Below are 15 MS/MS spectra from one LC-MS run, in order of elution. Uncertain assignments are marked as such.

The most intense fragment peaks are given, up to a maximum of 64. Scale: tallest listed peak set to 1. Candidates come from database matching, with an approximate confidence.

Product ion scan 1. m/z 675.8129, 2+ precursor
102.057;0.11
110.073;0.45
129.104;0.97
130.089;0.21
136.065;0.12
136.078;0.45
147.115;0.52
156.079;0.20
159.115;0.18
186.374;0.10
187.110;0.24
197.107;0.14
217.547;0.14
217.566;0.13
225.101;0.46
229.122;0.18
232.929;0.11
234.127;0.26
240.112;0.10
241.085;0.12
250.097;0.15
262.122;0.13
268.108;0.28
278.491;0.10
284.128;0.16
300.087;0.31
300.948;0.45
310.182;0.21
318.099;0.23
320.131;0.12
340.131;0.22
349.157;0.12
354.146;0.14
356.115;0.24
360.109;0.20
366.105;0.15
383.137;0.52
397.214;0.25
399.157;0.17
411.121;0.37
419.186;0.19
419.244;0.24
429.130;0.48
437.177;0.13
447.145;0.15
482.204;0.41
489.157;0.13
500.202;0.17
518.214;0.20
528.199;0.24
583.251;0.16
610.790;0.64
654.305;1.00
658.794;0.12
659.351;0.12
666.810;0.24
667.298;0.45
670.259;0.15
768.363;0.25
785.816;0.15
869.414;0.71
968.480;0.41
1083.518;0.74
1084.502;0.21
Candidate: (carb)-SHDVTNQESYK
Conf.: very likely
Chemical formula: C55H83N17O23; Precursor error: +19.6 ppm; Bond coverage: 9 of 10; Neutral mass: 1349.611 Da; Order not fixed by the main ion series: Q7-E8
Ion assignments: immonium E = 102.06, immonium H = 110.07, y1-H2O = 129.10, y1-NH3 = 130.09, immonium Y = 136.08, y1 = 147.12, a2 = 240.11, b2-H2O = 250.10, b2 = 268.11, y2 = 310.18, b6^2 = 349.16, b3 = 383.14, y3 = 397.21, b4 = 482.20, b5 = 583.25, y10^2 = 610.79, precursor-H2O^2 = 666.81, precursor-NH3^2 = 667.30, y6 = 768.36, y7 = 869.41, y8 = 968.48, y9 = 1083.52

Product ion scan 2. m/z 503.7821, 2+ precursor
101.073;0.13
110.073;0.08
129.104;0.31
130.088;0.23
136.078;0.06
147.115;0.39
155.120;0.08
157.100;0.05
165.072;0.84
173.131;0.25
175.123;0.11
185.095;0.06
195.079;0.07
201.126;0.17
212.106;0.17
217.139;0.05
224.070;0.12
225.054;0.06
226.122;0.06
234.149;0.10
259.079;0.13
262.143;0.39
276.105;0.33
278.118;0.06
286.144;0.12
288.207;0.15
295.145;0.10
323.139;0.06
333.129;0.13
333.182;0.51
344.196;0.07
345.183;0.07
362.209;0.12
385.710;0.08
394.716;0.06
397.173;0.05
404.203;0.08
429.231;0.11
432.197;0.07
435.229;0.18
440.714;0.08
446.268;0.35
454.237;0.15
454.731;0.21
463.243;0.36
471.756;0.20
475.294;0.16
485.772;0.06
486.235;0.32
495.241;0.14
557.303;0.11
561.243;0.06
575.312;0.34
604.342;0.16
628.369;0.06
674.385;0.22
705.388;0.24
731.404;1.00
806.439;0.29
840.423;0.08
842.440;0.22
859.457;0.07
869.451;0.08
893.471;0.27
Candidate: LSTTEIQSK
Conf.: near certain
Chemical formula: C42H75N11O17; Precursor error: +15.3 ppm; Bond coverage: 8 of 8; Neutral mass: 1005.550 Da; Order not fixed by the main ion series: none
Ion assignments: immonium Q = 101.07, y1-H2O = 129.10, y1-NH3 = 130.09, y1 = 147.12, a2 = 173.13, b2 = 201.13, y2 = 234.15, y3-H2O = 344.20, y3-NH3 = 345.18, y3 = 362.21, y7-H2O^2 = 394.72, y4 = 475.29, y5 = 604.34, y6 = 705.39, y7 = 806.44, b8-H2O = 842.44, y8 = 893.47

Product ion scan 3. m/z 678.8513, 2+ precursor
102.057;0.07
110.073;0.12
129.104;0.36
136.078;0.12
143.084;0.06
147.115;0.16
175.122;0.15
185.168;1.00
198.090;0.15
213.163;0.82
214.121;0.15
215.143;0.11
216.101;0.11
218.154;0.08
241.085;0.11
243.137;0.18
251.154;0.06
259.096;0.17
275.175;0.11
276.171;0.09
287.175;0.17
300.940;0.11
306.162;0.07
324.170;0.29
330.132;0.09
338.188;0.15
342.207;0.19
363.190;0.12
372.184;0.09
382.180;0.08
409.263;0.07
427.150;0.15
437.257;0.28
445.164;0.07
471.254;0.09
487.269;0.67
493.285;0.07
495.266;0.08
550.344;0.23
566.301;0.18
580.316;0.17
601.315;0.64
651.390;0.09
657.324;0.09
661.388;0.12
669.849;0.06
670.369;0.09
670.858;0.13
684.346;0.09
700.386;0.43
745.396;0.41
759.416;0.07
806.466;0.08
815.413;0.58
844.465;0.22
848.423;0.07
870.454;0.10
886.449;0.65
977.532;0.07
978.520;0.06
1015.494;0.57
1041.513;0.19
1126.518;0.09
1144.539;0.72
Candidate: ASGVGNSVM(ox)YVGAK as its M+1 isotope
Conf.: very likely
Chemical formula: C57H94N16O20S; Bond coverage: 7 of 13; Neutral mass: 1355.688 Da (M+1 peak); Order not fixed by the main ion series: A1-G3, G5-N6, S7-V8, M9-V11
Ion assignments: y1-H2O = 129.10, immonium Y = 136.08, y1 = 147.12, b3-H2O = 198.09, b3 = 216.10, y2 = 218.15, y3 = 275.18, y6 = 684.35, y8 = 870.45, y10 = 1041.51

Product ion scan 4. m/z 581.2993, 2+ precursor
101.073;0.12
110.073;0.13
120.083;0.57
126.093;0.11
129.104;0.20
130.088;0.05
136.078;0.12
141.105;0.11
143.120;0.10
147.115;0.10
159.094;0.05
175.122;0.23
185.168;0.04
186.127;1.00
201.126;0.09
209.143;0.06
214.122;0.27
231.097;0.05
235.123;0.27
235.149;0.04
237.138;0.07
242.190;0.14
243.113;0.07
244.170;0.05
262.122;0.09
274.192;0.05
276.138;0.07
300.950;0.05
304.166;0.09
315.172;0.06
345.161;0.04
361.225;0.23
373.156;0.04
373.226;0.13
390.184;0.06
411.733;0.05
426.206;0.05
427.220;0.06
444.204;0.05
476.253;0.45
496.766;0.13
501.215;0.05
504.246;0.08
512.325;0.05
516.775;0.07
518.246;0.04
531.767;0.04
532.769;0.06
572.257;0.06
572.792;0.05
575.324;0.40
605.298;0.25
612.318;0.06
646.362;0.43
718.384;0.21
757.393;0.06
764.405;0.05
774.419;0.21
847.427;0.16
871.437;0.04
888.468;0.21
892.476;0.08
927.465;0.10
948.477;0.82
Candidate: (cam)-GVTELTAEER
Conf.: likely
Neutral mass: 1160.584 Da
Ion assignments: y1 = 175.12, a2 = 186.13, b2 = 214.12, y2 = 304.17, b3 = 315.17, b4-H2O = 426.21, y4 = 504.25, precursor-NH3^2 = 572.79, y5 = 605.30, y6 = 718.38, y7 = 847.43, y8 = 948.48

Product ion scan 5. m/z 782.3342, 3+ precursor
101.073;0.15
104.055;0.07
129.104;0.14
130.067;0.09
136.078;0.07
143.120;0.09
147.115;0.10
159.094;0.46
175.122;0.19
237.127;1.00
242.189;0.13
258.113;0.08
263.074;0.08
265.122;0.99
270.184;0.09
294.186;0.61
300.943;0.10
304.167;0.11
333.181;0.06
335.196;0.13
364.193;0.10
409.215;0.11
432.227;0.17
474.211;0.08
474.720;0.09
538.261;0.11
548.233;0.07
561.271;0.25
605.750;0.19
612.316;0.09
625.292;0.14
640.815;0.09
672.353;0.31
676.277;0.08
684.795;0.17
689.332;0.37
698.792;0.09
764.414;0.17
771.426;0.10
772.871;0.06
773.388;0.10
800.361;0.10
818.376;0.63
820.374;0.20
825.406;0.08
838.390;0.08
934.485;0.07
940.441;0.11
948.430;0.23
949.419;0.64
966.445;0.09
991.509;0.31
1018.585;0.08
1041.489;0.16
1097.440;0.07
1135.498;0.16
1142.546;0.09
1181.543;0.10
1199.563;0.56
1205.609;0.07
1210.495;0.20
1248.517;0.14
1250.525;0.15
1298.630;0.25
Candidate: IGETHD(-h2o)GGAQM(ox)DWMEQEQER
Conf.: toss-up
Could also be: IGET(-h2o)HDGGAQM(ox)DWMEQEQER - long shot; IGE(-h2o)THDGGAQM(ox)DWMEQEQER - long shot
Too few site-determining ions to place the modification firmly.
Neutral mass: 2343.981 Da
Ion assignments (top candidate): immonium Q = 101.07, immonium M = 104.06, a2 = 143.12, immonium W = 159.09, y1 = 175.12, y2 = 304.17, y3 = 432.23, b10^2 = 474.72, b11^2 = 548.23, y4 = 561.27, b12^2 = 605.75, y5 = 689.33, b13^2 = 698.79, y6-H2O = 800.36, y6 = 818.38, b9 = 820.37, b10 = 948.43, y7 = 949.42, y8 = 1135.50, b12 = 1210.50, y9 = 1250.53

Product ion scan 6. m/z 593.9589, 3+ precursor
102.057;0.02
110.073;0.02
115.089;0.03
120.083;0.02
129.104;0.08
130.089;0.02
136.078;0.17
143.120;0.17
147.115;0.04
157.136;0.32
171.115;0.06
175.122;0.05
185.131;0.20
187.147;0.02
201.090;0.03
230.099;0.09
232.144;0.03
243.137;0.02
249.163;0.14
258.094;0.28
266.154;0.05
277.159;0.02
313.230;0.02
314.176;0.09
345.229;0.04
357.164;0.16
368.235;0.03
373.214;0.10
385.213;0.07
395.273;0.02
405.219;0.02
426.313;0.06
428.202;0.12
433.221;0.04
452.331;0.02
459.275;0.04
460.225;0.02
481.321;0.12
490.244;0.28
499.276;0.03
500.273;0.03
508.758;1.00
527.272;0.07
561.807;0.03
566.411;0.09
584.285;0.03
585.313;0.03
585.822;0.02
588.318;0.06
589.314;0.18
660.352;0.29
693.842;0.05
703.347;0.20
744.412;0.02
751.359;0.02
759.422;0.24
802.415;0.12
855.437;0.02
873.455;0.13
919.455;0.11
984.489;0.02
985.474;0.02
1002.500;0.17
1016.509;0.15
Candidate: YIDPDNKEMLADPEK as its M+2 isotope
Conf.: likely
Neutral mass: 1778.855 Da (M+2 peak)
Ion assignments: immonium E = 102.06, y1-H2O = 129.10, y1-NH3 = 130.09, immonium Y = 136.08, y1 = 147.12, a2 = 249.16, b2 = 277.16, y3 = 373.21, y12^2 = 693.84, y13^2 = 751.36

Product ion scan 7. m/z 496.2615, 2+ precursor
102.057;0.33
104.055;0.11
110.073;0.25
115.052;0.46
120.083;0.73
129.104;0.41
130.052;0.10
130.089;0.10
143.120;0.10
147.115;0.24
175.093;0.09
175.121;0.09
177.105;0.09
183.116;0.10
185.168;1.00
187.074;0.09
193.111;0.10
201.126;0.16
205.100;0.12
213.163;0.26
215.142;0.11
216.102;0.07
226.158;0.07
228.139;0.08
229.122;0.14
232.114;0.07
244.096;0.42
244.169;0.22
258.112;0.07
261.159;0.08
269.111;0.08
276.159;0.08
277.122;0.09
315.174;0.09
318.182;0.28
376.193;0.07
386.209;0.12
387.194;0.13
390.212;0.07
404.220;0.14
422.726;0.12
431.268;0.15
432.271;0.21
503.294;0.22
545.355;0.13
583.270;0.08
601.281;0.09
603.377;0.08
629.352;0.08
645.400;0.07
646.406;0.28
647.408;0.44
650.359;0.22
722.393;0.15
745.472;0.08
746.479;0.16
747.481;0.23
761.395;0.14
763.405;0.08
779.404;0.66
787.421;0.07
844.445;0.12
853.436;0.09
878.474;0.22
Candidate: FGSAHTFPK
Conf.: very likely
Chemical formula: C47H66N12O12; Precursor error: +16.3 ppm; Bond coverage: 6 of 8; Neutral mass: 990.508 Da; Order not fixed by the main ion series: S3-A4, H5-T6
Ion assignments: immonium H = 110.07, immonium F = 120.08, y1-H2O = 129.10, y1-NH3 = 130.09, y1 = 147.12, a2 = 177.11, b2 = 205.10, internal-GSA = 216.10, y2-H2O = 226.16, y2 = 244.17, y5^2 = 315.17, y8^2 = 422.73, b6-H2O = 583.27, b6 = 601.28, y5 = 629.35, y7 = 787.42, y8 = 844.45

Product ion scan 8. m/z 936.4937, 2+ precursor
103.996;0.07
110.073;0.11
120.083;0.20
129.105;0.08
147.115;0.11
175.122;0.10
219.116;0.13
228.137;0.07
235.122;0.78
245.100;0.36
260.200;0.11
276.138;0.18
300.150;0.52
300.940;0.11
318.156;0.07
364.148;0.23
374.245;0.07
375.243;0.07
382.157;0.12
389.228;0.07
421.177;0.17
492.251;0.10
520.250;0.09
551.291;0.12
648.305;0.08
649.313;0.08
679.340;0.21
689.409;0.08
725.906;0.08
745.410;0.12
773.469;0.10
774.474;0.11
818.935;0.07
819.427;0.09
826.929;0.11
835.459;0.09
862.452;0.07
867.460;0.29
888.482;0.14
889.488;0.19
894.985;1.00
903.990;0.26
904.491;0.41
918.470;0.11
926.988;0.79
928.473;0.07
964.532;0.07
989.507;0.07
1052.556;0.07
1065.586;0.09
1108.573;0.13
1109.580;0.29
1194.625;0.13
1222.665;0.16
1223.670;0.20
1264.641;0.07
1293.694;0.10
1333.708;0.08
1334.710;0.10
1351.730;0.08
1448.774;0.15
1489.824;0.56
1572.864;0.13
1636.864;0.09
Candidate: HPM(ox)PVVETFQGSGIISR as its M+1 isotope
Conf.: near certain
Chemical formula: C82H131N23O25S; Bond coverage: 10 of 16; Neutral mass: 1870.973 Da (M+1 peak); Order not fixed by the main ion series: P4-V5, F9-Q10, G11-I14, I15-S16
Ion assignments: immonium H = 110.07, immonium F = 120.08, y1 = 175.12, b2 = 235.12, b3-H2O = 364.15, y3 = 375.24, b3 = 382.16, y7 = 689.41, y14^2 = 745.41, y15^2 = 818.94, y16-CH4SO^2 = 835.46, y16^2 = 867.46, precursor-CH4SO^2 = 903.99, precursor-CH4SO^2 13C = 904.49, precursor-H2O^2 = 926.99, y9 = 964.53, y10 = 1065.59, y11 = 1194.63, y12 = 1293.69, y14 = 1489.82, y15-CH4SO = 1572.86, y15 = 1636.86

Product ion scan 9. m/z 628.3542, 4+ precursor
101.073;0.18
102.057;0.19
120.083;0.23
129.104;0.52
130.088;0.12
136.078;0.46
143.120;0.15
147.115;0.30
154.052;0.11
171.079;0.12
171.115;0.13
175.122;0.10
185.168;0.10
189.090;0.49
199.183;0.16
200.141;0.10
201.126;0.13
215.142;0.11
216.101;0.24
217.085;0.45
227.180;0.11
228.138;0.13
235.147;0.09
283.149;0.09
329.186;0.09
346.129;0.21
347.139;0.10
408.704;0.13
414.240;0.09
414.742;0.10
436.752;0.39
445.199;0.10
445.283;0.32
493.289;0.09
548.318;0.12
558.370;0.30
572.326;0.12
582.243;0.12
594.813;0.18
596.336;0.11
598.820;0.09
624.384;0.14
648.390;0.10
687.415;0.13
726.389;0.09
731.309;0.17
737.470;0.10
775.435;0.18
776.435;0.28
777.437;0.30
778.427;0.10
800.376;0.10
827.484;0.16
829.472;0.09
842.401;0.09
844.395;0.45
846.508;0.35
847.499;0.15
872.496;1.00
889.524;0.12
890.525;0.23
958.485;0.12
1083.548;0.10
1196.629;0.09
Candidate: SEEVQPAKDVLISQLPNLSDAKK as its M+1 isotope
Conf.: very likely
Chemical formula: C109H185N29O38; Bond coverage: 9 of 22; Neutral mass: 2509.388 Da (M+1 peak); Order not fixed by the main ion series: S1-E2, Q5-V10, I12-Q14, N17-K22
Ion assignments: immonium Q = 101.07, immonium E = 102.06, y1-H2O = 129.10, y1-NH3 = 130.09, y1 = 147.12, a2 = 189.09, b2 = 217.09, internal-ISQ = 329.19, b3 = 346.13, internal-AKDV = 414.24, y8^2 = 436.75, b4 = 445.20, y9^2 = 493.29, y10-H2O^2 = 548.32, b11^2 = 598.82, internal-PAKDVL = 624.38, y7 = 775.44, y7 13C = 776.44, y8 = 872.50, b10 = 1083.55, b11 = 1196.63

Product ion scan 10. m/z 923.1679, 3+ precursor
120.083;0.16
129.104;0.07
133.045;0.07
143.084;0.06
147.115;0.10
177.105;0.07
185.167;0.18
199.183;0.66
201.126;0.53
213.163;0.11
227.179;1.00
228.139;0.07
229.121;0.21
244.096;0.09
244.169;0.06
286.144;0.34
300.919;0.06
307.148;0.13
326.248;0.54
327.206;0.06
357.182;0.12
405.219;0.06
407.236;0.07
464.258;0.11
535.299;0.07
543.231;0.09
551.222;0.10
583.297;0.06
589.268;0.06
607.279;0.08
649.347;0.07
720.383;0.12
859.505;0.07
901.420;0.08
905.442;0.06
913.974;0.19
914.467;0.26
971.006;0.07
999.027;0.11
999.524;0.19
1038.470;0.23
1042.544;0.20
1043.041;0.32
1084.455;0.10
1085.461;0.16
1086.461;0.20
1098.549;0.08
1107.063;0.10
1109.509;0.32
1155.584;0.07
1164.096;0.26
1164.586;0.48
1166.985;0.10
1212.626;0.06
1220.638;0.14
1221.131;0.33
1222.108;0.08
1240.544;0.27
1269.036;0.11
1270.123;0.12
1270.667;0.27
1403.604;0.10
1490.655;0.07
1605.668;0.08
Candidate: IIVINESGIAEQGTHEQLIANAGPYK as its M+2 isotope
Conf.: toss-up
Could also be: IIVIN(deam)ESGIAEQGTHEQLIANAGPYK as its M+1 isotope - long shot
The 1 Da shift has two readings: isotope or deamidation.
Neutral mass: 2766.482 Da (M+2 peak)
Ion assignments (top candidate): y1-H2O = 129.10, y1 = 147.12, a2 = 199.18, b2 = 227.18, b3 = 326.25, internal-VIN = 327.21, internal-INE = 357.18, y3 = 407.24, y4 = 464.26, y5 = 535.30, y6 = 649.35, y7 = 720.38, y17^2 = 913.97, y19^2 = 999.03, y19^2 13C = 999.52, y20^2 = 1042.54, y20^2 13C = 1043.04, y21-NH3^2 = 1098.55, y21^2 = 1107.06, y22-NH3^2 = 1155.58, y22^2 = 1164.10, y23^2 = 1220.64, y23^2 13C = 1221.13

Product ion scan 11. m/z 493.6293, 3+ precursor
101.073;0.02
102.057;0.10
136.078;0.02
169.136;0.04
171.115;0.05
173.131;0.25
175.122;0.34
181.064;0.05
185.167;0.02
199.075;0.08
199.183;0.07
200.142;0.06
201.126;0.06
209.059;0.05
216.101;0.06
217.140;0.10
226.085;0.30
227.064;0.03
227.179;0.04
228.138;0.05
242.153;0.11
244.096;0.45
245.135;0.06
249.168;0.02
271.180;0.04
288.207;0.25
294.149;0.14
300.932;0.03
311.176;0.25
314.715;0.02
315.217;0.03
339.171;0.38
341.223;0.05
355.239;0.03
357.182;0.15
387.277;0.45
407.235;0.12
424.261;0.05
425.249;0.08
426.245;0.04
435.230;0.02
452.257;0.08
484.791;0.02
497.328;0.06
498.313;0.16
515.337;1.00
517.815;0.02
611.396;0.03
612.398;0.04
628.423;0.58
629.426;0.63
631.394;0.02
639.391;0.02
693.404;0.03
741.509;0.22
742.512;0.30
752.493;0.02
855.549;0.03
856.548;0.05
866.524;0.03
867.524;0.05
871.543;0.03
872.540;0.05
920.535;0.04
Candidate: no reliable match
Neutral mass: 1477.866 Da

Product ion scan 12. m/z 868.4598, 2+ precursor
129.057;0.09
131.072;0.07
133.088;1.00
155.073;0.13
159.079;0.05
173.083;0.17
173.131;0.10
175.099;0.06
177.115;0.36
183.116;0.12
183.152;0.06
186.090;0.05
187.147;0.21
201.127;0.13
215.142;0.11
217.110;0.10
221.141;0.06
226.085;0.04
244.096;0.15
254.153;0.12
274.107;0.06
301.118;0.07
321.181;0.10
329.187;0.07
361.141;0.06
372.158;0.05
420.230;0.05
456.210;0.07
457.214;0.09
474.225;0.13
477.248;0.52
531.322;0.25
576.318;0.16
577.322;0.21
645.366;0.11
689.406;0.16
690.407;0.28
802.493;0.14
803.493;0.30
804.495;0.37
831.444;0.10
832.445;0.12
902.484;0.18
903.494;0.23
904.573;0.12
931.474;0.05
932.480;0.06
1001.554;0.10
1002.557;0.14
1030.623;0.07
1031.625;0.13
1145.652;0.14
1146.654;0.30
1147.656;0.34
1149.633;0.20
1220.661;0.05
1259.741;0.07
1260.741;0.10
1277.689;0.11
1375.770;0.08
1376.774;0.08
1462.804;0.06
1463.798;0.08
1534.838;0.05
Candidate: TLNEGAFVAWNPISSK as its M+2 isotope
Conf.: very likely
Chemical formula: C79H120N20O24; Bond coverage: 8 of 15; Neutral mass: 1734.905 Da (M+2 peak); Order not fixed by the main ion series: T1-L2, E4-F7, P12-I13, S14-K16
Ion assignments: a2 = 187.15, b2 = 215.14, y3 = 321.18, b3 = 329.19, y5 = 531.32, y6 = 645.37, y7 = 831.44, y7 13C = 832.45, y8 = 902.48, y8 13C = 903.49, y9 = 1001.55, y9 13C = 1002.56

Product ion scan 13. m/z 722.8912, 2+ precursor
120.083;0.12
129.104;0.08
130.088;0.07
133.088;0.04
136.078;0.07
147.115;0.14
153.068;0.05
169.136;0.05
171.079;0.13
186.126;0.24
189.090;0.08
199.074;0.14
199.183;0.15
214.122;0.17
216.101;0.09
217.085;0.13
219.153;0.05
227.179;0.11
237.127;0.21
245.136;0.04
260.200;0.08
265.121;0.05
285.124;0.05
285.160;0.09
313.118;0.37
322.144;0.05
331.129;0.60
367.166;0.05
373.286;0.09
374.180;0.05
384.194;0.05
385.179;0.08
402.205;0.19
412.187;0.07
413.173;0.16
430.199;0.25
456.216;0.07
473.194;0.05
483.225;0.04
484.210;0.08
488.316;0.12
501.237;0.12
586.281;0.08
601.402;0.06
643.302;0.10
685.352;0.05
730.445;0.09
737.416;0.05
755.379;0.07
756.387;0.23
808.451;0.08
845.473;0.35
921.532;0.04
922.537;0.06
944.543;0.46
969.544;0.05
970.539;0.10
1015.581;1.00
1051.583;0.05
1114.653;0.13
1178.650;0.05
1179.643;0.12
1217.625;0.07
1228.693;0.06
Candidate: N(deam)TNVAVDEIDLIK
Conf.: very likely
Chemical formula: C62H105N15O24; Precursor error: +15.3 ppm; Bond coverage: 11 of 12; Neutral mass: 1443.768 Da; Order not fixed by the main ion series: N1-T2
Ion assignments: y1-H2O = 129.10, y1-NH3 = 130.09, y1 = 147.12, internal-NV-CO = 186.13, a2 = 189.09, b2-H2O = 199.07, internal-LI-CO = 199.18, internal-NV = 214.12, internal-TN = 216.10, b2 = 217.09, internal-LI = 227.18, y2 = 260.20, internal-NVA = 285.16, b3-H2O = 313.12, b3 = 331.13, y3 = 373.29, a4 = 402.21, b4-H2O = 412.19, b4-NH3 = 413.17, b4 = 430.20, internal-DEID = 473.19, b5-H2O = 483.23, b5-NH3 = 484.21, y4 = 488.32, b5 = 501.24, y5 = 601.40, y6 = 730.45, y7 = 845.47, y8 = 944.54, y9 = 1015.58, y10 = 1114.65, y11 = 1228.69

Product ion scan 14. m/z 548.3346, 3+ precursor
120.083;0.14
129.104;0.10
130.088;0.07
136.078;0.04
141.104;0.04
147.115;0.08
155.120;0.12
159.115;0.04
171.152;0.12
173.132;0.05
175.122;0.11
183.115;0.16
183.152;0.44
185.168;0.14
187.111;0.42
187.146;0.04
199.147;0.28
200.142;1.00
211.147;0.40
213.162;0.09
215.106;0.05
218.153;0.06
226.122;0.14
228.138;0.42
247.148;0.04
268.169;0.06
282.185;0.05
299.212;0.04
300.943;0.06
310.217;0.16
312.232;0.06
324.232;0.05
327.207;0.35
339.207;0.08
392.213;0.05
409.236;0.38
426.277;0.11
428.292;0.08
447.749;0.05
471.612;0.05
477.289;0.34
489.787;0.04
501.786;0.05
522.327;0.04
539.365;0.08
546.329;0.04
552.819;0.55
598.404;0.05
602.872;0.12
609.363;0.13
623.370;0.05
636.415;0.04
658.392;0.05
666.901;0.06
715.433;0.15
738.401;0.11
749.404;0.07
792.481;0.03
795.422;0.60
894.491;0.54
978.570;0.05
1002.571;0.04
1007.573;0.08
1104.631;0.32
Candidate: NLVVLPIVGS(fo)TIPHR
Conf.: very likely
Chemical formula: C75H127N21O20; Precursor error: +15.4 ppm; Bond coverage: 12 of 14; Neutral mass: 1641.982 Da; Order not fixed by the main ion series: N1-L2, P13-H14
Ion assignments: internal-VV-CO = 171.15, y1 = 175.12, internal-LP-CO = 183.15, internal-LV-CO = 185.17, internal-VV = 199.15, a2 = 200.14, internal-LP = 211.15, internal-LV = 213.16, b2 = 228.14, a3 = 299.21, internal-VLP = 310.22, internal-LVV = 312.23, internal-LPI = 324.23, b3 = 327.21, y3-NH3 = 392.21, y3 = 409.24, b4 = 426.28, y8^2 = 447.75, y4 = 522.33, b5 = 539.37, y10^2 = 552.82, y11^2 = 609.36, y5 = 623.37, b6 = 636.42, y6 = 738.40, y7 = 795.42, y8 = 894.49, y9 = 1007.57, y10 = 1104.63

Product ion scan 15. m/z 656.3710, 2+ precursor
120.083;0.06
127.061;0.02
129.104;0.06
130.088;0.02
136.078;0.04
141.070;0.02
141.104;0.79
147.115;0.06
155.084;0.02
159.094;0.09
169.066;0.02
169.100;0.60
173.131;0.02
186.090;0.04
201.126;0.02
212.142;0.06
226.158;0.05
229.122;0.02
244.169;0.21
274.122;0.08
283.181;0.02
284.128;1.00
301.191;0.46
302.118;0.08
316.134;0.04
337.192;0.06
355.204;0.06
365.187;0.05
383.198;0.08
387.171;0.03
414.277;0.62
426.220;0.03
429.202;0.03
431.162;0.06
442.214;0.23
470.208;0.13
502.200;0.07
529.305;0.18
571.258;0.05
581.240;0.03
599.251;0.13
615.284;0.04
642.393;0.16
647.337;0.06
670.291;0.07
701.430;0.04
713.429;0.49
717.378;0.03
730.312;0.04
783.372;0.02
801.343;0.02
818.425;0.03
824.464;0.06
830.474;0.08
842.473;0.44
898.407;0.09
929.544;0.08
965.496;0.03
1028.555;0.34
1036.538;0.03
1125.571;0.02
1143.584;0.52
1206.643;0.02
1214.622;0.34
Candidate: EAT(-h2o)VVELNDLVK
Conf.: long shot
Could also be: E(-h2o)ATVVELNDLVK - long shot
Too few site-determining ions to place the modification firmly.
Neutral mass: 1310.727 Da
Ion assignments (top candidate): y1-H2O = 129.10, y1-NH3 = 130.09, y1 = 147.12, b3 = 284.13, a4 = 355.20, b4-H2O = 365.19, b4 = 383.20, y6 = 701.43, y7 = 830.47, y8 = 929.54

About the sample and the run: The proteins were cleaved with trypsin. The measurements used Q Exactive HF-X as the mass spectrometer and HCD for fragmentation.